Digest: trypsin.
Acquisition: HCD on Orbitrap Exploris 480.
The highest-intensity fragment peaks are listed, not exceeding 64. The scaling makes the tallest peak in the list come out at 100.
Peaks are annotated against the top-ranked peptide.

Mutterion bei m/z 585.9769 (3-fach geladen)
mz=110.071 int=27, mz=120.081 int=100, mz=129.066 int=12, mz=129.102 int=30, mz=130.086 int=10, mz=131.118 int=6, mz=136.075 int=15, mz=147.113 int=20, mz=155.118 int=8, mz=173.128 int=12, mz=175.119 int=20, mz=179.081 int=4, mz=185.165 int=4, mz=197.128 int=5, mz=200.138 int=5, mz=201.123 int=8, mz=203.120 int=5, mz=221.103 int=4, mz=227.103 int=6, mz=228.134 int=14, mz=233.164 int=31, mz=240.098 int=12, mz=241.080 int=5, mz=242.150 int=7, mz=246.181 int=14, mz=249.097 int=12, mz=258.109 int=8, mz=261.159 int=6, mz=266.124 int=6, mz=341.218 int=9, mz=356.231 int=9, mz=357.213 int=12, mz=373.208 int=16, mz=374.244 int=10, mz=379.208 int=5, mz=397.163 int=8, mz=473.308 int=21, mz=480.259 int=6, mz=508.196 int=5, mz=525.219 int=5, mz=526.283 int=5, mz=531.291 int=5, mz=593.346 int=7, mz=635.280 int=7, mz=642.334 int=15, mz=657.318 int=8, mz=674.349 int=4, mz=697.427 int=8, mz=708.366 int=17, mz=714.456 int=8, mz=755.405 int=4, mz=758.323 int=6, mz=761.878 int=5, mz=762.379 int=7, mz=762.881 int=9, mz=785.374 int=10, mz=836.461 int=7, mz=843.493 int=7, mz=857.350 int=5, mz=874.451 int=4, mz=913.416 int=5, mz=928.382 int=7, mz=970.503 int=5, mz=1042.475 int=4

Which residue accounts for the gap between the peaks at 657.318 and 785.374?
The difference is 128.056, which corresponds to glutamine (Q), residue mass 128.059.

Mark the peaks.
y1+ +K = 147.113; y2+ +V = 246.181; y3+ +Q = 374.244; y4+ +V = 473.308; y6+ +QI = 714.456; y7+ +E = 843.493; b2+ +FL = 261.159; b4+ +QH = 526.283; b5+ +M = 657.318; b6+ +Q = 785.374; b8+ +QE = 1042.475; y1-H2O+ = 129.102; y1-NH3+ = 130.086; y3-H2O+ = 356.231; y3-NH3+ = 357.213; y6-NH3+ = 697.427; a2+ = 233.164; internal VQ-CO = 200.138; internal VQ = 228.134; internal QE-H2O = 240.098; internal LQ = 242.150; internal QE = 258.109; internal QH = 266.124; internal QIV = 341.218; internal LQH = 379.208; internal QHM = 397.163; immonium H = 110.071; immonium F = 120.081

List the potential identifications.
FLQHMQQEQIVQVK
Posterior probability: 0.99

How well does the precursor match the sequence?
We calculate m/z 585.9785, so the error is -2.8 ppm.